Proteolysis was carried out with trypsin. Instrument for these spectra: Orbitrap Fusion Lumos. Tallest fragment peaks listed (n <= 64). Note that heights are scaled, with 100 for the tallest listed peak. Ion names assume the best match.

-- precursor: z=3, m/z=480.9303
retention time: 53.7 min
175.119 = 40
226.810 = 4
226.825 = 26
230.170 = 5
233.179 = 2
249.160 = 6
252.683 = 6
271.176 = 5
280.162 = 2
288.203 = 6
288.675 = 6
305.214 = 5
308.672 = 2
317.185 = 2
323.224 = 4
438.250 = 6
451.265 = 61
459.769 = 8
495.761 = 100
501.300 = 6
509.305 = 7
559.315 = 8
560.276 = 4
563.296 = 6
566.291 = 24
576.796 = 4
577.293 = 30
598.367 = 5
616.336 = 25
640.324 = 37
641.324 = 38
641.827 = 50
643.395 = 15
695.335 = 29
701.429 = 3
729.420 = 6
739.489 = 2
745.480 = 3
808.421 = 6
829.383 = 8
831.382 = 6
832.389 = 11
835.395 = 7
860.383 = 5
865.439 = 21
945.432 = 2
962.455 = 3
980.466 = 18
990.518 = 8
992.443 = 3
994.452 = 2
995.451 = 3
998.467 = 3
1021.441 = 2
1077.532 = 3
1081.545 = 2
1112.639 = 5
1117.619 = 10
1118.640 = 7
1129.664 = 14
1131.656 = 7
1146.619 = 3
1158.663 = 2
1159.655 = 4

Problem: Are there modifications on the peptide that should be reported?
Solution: Reportable modification: yes; a TMTpro tag on the N-terminus.

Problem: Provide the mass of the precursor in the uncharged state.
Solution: It comes to 1439.769 Da, via (m/z − 1.00728) × 3.

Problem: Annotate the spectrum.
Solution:
175.12: y1
271.18: y2-NH3
280.16: b2-NH3^2
288.20: y2
288.68: b2^2
305.21: whole tag
308.67: b3-NH3^2
317.19: b3^2
438.25: b5^2
451.27: y3
495.76: b6^2
559.32: b2-NH3
566.29: y4
577.29: b7^2
616.34: b3-NH3
695.34: y5
729.42: b4-NH3
808.42: y6
865.44: y7
962.46: y8-H2O
980.47: y8
990.52: b6

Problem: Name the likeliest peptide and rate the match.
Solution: [TMTpro]-RDGLEDYIR
How sure: 99%

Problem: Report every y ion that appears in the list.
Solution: y1, y2, y3, y4, y5, y6, y7 and y8.